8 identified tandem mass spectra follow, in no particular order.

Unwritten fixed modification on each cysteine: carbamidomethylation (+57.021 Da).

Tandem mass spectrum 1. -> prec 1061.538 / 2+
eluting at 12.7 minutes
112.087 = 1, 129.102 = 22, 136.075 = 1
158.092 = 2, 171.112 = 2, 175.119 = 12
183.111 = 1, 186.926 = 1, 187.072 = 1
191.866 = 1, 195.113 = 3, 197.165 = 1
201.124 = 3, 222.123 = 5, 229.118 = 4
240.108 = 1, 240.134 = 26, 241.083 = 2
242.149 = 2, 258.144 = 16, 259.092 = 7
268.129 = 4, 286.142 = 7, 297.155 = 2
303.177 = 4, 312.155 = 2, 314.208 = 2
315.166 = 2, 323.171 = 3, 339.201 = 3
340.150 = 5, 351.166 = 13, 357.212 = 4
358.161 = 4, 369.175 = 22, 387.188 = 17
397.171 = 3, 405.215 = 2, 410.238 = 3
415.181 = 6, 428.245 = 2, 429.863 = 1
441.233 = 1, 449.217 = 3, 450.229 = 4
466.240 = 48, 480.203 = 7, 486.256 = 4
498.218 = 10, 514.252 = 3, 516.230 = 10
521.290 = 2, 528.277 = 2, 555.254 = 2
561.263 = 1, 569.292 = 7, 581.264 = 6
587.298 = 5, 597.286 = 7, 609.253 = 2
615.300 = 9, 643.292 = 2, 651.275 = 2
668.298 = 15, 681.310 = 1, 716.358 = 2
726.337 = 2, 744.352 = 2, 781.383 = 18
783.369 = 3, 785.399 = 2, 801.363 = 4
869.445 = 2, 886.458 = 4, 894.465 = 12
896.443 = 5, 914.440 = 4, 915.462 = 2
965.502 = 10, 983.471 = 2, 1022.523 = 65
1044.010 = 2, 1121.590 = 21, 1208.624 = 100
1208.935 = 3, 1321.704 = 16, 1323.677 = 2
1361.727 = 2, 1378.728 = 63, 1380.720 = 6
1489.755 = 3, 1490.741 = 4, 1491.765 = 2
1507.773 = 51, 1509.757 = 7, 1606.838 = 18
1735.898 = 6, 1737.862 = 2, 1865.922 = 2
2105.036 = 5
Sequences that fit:
  EKEEVEGISVGAILSDYQR: 99%
Molecular formula: C91H148N24O34
Bond coverage: 17 of 18
Identified fragments: 1208.624 [y11] | 1022.523 [y9] | 1378.728 [y13] | 1507.773 [y14] | 466.240 [y3] | 240.134 [b2-H2O] | 369.175 [b3-H2O] | 1121.590 [y10] | 781.383 [y6] | 1606.838 [y15] | 387.188 [b3] | 1321.704 [y12] | 258.144 [b2] | 668.298 [y5] | 894.465 [y7] | 175.119 [y1] | 516.230 [b4] | 498.218 [b4-H2O] | 965.502 [y8] | 615.300 [b5] | 597.286 [b5-H2O] | 259.092 [internal EE] | 286.142 [internal VEG] | 415.181 [internal EVEG] | 581.264 [y4] | 1735.898 [y16] | 896.443 [b8-H2O] | 340.150 [internal EEV-H2O] | 358.161 [internal EEV] | 1490.741 [y14-NH3] | 914.440 [b8] | 303.177 [y2] | 486.256 [internal KEEV] | 268.129 [internal VEG-H2O] | 357.212 [internal GISV] | 801.363 [b7] | 229.118 [internal EV] | 1489.755 [y14-H2O] | 201.124 [internal IS] | 449.217 [y3-NH3] | 158.092 [y1-NH3] | 242.149 [internal GAI] | 241.083 [internal EE-H2O] | 314.208 [internal ILS] | 983.471 [b9-H2O] | 726.337 [b6-H2O] | 1323.677 [b13-H2O] | 315.166 [internal SVGA] | 651.275 [y5-NH3] | 171.112 [internal GI] | 183.111 [internal IS-H2O] | 187.072 [internal EG] | 112.087 [immonium R-NH3] | 136.075 [immonium Y]

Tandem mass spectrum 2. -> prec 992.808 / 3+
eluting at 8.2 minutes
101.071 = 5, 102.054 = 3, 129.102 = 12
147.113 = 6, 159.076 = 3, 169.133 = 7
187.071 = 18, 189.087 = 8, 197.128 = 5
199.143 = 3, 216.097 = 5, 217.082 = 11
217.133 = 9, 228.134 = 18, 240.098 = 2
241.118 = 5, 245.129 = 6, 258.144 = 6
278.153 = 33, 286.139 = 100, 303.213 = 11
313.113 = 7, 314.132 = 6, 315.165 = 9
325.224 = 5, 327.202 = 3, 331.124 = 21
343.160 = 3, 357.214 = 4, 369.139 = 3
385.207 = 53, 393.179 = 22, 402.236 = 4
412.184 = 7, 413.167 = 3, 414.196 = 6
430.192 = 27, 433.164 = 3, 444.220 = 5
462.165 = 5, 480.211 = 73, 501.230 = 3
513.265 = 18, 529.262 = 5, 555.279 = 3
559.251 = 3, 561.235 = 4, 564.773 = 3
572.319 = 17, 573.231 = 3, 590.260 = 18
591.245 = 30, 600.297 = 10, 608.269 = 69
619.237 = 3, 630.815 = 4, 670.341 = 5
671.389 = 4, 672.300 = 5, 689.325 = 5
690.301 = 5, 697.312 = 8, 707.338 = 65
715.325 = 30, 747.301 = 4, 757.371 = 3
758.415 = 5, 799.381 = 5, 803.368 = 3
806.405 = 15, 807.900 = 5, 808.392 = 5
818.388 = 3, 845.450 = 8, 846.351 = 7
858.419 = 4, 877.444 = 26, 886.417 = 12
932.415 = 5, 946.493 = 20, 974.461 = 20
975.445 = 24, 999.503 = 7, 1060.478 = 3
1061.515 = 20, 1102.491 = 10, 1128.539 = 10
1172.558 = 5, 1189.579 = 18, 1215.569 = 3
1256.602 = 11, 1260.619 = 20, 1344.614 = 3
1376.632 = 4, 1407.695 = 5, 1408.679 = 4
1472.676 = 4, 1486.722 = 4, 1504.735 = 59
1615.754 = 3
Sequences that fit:
  SEPVKEESSELEQPFAQDTSSVGPDRK: 99%
Molecular formula: C125H198N34O50
Bond coverage: 20 of 26
Identified fragments: 286.139 [a3] | 1504.735 [y14] | 278.153 [y5-NH3++] | 1260.619 [y12] | 946.493 [y9] | 1061.515 [y10] | 1189.579 [y11] | 572.319 [y5] | 886.417 [b8] | 129.102 [y1-H2O] | 217.082 [b2] | 303.213 [y2] | 1102.491 [b10] | 189.087 [a2] | 845.450 [y8] | 147.113 [y1] | 314.132 [b3] | 758.415 [y7] | 807.900 [y15-H2O++] | 1407.695 [y13] | 101.071 [immonium Q] | 808.392 [y15-NH3++] | 325.224 [internal PVK] | 444.220 [internal QPFA] | 1172.558 [y11-NH3] | 670.341 [b6] | 799.381 [b7] | 858.419 [a8] | 1486.722 [y14-H2O] | 357.214 [internal VKE] | 1472.676 [b13] | 671.389 [y6] | 630.815 [y12++] | 102.054 [immonium E] | 1344.614 [b12] | 1615.754 [y15-NH3] | 559.251 [internal PFAQD] | 1215.569 [b11]

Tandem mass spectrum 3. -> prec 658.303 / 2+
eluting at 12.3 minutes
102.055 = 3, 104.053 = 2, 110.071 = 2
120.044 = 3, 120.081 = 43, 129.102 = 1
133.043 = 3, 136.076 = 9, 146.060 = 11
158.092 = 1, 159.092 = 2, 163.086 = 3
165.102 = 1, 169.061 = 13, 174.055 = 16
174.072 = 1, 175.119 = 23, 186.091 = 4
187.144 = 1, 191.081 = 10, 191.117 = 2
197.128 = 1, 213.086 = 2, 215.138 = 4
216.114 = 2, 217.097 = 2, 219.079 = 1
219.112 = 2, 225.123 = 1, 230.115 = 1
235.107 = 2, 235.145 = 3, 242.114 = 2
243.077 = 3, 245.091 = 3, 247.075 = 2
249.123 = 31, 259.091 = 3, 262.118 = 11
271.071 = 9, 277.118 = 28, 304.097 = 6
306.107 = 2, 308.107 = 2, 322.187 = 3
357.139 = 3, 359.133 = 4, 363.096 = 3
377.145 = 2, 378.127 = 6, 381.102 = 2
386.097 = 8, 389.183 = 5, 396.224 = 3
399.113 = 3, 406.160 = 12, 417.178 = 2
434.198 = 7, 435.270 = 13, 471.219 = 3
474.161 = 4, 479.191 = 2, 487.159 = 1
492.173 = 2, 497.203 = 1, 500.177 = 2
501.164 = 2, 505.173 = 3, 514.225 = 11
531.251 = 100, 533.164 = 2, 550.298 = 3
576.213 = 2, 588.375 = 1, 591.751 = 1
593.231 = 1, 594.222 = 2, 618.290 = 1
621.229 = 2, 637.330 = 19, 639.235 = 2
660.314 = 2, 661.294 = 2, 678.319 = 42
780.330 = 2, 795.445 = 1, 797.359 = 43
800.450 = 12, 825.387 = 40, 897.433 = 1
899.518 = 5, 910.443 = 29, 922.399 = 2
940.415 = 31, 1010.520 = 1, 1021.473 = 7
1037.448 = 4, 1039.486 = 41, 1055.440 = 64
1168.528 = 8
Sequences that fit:
  FEELCSDLFR: 99%
Molecular formula: C58H86N14O19S
Bond coverage: 9 of 9
Identified fragments: 797.359 [y6] | 120.081 [immonium F] | 1039.486 [y8] | 249.123 [a2] | 910.443 [y7] | 277.118 [b2] | 175.119 [y1] | 637.330 [y5] | 435.270 [y3] | 406.160 [b3] | 1168.528 [y9] | 1021.473 [y8-H2O] | 133.043 [immonium C(cam)] | 550.298 [y4] | 102.055 [immonium E] | 322.187 [y2] | 363.096 [internal CSD] | 780.330 [y6-NH3] | 158.092 [y1-NH3]

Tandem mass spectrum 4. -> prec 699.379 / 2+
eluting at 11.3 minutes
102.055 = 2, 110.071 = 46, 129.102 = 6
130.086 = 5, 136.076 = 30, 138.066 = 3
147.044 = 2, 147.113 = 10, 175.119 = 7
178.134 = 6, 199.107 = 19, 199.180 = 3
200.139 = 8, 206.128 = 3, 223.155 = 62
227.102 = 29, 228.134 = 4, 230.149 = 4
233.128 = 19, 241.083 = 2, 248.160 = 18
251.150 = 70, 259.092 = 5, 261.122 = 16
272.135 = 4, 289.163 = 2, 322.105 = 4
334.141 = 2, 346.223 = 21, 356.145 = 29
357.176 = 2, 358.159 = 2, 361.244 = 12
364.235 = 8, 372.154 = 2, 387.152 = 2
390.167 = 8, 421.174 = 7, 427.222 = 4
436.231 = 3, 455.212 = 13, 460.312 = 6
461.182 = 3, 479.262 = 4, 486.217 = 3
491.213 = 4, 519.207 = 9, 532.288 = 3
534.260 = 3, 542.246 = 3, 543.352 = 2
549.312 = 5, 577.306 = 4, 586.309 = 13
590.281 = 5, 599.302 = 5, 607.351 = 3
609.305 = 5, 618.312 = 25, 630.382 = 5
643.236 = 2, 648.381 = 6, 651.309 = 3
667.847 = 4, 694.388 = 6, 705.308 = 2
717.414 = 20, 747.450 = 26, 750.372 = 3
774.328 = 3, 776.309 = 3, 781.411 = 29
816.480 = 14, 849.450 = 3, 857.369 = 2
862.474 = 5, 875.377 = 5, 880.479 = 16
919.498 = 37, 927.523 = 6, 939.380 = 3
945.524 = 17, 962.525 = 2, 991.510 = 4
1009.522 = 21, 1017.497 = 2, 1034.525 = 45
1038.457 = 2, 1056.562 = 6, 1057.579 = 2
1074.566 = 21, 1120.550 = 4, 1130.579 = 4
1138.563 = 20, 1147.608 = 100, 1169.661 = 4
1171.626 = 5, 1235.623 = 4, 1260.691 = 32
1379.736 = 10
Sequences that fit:
  HLIDGDVVLFNR: 99%
Molecular formula: C63H100N18O18
Bond coverage: 11 of 11
Identified fragments: 1147.608 [y10] | 251.150 [b2] | 223.155 [a2] | 110.071 [immonium H] | 1034.525 [y9] | 919.498 [y8] | 1260.691 [y11] | 747.450 [y6] | 346.223 [b3-H2O] | 364.235 [b3] | 175.119 [y1] | 648.381 [y5] | 549.312 [y4] | 862.474 [y7] | 1130.579 [y10-NH3] | 479.262 [b4] | 272.135 [y2-NH3] | 532.288 [y4-NH3] | 436.231 [y3] | 750.372 [b7] | 849.450 [b8] | 651.309 [b6] | 289.163 [y2] | 387.152 [internal DGDV] | 962.525 [b9] | 1017.497 [y9-NH3]

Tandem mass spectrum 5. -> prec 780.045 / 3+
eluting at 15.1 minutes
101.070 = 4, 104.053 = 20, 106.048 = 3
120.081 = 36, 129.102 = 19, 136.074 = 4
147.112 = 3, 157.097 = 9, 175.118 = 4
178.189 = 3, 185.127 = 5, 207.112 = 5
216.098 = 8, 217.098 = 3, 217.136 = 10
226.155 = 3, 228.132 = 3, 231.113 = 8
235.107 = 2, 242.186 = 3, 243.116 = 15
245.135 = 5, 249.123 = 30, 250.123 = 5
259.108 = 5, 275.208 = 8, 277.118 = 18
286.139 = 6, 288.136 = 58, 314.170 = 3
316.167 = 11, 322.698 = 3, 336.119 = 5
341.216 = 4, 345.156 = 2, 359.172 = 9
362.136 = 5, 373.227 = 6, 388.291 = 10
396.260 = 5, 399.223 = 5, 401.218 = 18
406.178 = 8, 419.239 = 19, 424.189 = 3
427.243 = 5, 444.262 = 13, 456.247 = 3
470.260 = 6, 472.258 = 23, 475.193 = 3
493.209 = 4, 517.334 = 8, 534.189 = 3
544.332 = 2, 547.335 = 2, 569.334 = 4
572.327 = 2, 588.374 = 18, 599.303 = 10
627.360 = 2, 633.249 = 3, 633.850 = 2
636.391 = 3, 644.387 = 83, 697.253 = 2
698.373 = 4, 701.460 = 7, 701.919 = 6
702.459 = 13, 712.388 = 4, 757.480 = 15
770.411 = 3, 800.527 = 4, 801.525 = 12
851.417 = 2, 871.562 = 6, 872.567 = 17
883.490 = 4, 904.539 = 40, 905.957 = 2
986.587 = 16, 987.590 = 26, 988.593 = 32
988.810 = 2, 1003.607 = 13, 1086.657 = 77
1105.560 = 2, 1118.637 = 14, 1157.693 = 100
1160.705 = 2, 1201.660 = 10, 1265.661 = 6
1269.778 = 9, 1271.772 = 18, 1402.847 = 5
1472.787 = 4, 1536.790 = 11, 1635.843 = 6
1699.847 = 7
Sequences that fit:
  EFFSQYGDVM[Oxidation]DVFIPKPFR: 99%
Molecular formula: C111H156N24O30S
Bond coverage: 13 of 18
Identified fragments: 644.387 [y5] | 904.539 [y7] | 120.081 [immonium F] | 249.123 [a2] | 104.053 [immonium M] | 419.239 [y3] | 277.118 [b2] | 986.587 [y8-NH3] | 757.480 [y6] | 1118.637 [y9] | 1003.607 [y8] | 444.262 [y7-NH3++] | 1536.790 [y13] | 406.178 [b3-H2O] | 1699.847 [y14] | 1265.661 [y10] | 1635.843 [y14-CH4SO] | 259.108 [b2-H2O] | 336.119 [internal YGD] | 362.136 [internal DVM[Oxidation]] | 1472.787 [y13-CH4SO] | 175.118 [y1] | 101.070 [immonium Q] | 136.074 [immonium Y] | 493.209 [b4-H2O] | 322.698 [y5++] | 424.189 [b3] | 905.957 [y15-NH3++] | 627.360 [y5-NH3] | 547.335 [y4]

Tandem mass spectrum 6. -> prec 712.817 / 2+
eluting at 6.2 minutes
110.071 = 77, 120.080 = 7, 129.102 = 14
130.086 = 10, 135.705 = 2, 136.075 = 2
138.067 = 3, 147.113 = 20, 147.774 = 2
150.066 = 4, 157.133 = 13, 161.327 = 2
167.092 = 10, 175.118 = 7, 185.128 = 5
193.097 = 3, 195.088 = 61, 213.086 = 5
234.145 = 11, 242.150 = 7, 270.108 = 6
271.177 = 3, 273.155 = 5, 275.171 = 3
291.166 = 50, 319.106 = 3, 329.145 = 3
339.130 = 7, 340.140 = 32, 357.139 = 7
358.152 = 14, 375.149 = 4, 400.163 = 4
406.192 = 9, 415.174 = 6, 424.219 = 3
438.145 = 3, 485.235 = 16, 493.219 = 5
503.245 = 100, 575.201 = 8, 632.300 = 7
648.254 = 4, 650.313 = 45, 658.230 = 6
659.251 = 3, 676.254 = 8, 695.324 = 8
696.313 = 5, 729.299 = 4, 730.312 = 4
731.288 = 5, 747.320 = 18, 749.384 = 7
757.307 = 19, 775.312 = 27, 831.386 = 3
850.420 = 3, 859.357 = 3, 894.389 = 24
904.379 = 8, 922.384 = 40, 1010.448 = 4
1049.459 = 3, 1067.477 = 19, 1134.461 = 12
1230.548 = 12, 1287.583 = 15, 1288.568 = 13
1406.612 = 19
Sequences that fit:
  HGYGCTVFPDGSK: 99%
Molecular formula: C62H89N17O20S
Bond coverage: 12 of 12
Identified fragments: 503.245 [y5] | 110.071 [immonium H] | 195.088 [b2] | 291.166 [y3] | 650.313 [y6] | 922.384 [b8] | 340.140 [b3-H2O] | 775.312 [b7] | 894.389 [a8] | 147.113 [y1] | 757.307 [b7-H2O] | 1067.477 [y10] | 747.320 [a7] | 485.235 [y5-H2O] | 1287.583 [y12] | 358.152 [b3] | 129.102 [y1-H2O] | 1134.461 [b10] | 1230.548 [y11] | 234.145 [y2] | 167.092 [a2] | 130.086 [y1-NH3] | 406.192 [y4] | 676.254 [b6] | 904.379 [b8-H2O] | 575.201 [b5] | 120.080 [immonium F] | 357.139 [internal PDGS] | 632.300 [y6-H2O] | 749.384 [y7] | 658.230 [b6-H2O] | 415.174 [b4] | 270.108 [internal PDG] | 273.155 [y3-H2O] | 213.086 [internal PD] | 1010.448 [y9] | 648.254 [a6] | 850.420 [y8] | 1049.459 [y10-H2O] | 319.106 [internal GCT] | 438.145 [internal GYGC] | 136.075 [immonium Y]

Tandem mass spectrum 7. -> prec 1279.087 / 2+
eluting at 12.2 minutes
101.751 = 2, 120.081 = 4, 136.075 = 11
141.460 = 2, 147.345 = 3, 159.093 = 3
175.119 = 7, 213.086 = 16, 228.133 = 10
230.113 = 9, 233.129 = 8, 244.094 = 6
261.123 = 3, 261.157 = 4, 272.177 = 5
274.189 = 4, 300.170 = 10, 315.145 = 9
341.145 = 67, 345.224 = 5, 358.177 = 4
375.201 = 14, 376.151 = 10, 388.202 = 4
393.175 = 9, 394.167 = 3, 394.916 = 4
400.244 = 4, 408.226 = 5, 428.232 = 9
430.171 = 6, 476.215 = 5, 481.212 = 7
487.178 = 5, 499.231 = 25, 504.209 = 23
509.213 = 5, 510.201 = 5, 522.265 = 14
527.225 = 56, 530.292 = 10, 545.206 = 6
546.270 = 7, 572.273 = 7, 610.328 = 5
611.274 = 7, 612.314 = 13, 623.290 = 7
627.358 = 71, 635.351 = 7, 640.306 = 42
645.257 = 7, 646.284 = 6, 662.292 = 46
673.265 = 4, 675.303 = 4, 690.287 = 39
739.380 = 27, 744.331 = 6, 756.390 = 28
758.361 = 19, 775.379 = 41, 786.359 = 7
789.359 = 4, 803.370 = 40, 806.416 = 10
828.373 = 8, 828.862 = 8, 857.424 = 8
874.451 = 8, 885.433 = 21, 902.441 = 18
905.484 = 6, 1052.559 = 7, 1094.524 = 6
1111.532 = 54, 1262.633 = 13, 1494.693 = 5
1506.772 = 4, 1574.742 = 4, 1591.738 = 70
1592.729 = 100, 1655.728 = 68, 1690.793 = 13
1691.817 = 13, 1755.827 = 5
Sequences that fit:
  YPDQWIVPGGGM[Oxidation]EPEEEPGGAAVR: 98%
Molecular formula: C112H165N29O38S
Bond coverage: 12 of 23
Identified fragments: 1592.729 [y17-CH4SO 13C] | 627.358 [y7] | 1591.738 [y17-CH4SO] | 1655.728 [y17] | 341.145 [internal PDQ] | 527.225 [internal PDQW] | 1111.532 [y11] | 662.292 [a5] | 640.306 [internal PDQWI] | 775.379 [a6] | 803.370 [b6] | 690.287 [b5] | 739.380 [internal PDQWIV] | 504.209 [b4] | 885.433 [y9] | 902.441 [b7] | 1690.793 [y18-CH4SO] | 136.075 [immonium Y] | 376.151 [b3] | 428.232 [internal QWI] | 828.373 [y17++] | 233.129 [a2] | 175.119 [y1] | 430.171 [internal DQW] | 476.215 [a4] | 610.328 [y7-NH3] | 487.178 [b4-NH3] | 345.224 [y3] | 673.265 [b5-NH3] | 274.189 [y2] | 159.093 [immonium W] | 261.123 [b2]

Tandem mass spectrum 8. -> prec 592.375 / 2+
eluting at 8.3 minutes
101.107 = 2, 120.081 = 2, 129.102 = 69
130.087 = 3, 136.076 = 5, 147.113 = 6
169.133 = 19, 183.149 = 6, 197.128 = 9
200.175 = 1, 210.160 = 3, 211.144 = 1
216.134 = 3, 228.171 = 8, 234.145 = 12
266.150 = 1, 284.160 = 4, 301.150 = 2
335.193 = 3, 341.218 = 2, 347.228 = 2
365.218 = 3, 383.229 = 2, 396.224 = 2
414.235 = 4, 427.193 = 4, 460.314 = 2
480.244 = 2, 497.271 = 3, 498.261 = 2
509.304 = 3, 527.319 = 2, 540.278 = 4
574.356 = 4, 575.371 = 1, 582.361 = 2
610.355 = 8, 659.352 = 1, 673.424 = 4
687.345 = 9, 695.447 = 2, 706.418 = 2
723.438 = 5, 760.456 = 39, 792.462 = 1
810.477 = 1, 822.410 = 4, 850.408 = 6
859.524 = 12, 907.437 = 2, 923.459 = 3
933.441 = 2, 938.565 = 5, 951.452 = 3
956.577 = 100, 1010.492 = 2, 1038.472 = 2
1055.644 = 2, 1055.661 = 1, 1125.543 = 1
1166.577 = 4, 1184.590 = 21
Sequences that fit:
  KVPVSVNLLSK: 99%
Molecular formula: C54H98N14O15
Bond coverage: 10 of 10
Identified fragments: 956.577 [y9] | 129.102 [y1-H2O] | 760.456 [y7] | 169.133 [internal VP-CO] | 859.524 [y8] | 234.145 [y2] | 197.128 [internal VP] | 610.355 [internal PVSVNL] | 228.171 [b2] | 147.113 [y1] | 938.565 [y9-H2O] | 574.356 [y5] | 414.235 [internal SVNL] | 673.424 [y6] | 284.160 [internal PVS] | 210.160 [b2-H2O] | 130.087 [y1-NH3] | 216.134 [y2-H2O] | 497.271 [internal PVSVN] | 347.228 [y3] | 460.314 [y4] | 301.150 [internal SVN] | 1055.644 [y10] | 383.229 [internal VPVS] | 101.107 [a1] | 706.418 [b7-H2O] | 341.218 [internal NLL] | 200.175 [a2] | 211.144 [b2-NH3] | 266.150 [internal PVS-H2O]

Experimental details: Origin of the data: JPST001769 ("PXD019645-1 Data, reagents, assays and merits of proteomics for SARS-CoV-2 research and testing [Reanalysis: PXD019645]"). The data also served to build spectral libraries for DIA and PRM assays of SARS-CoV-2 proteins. Digestion protease: trypsin. MS instrument: Orbitrap Fusion Lumos.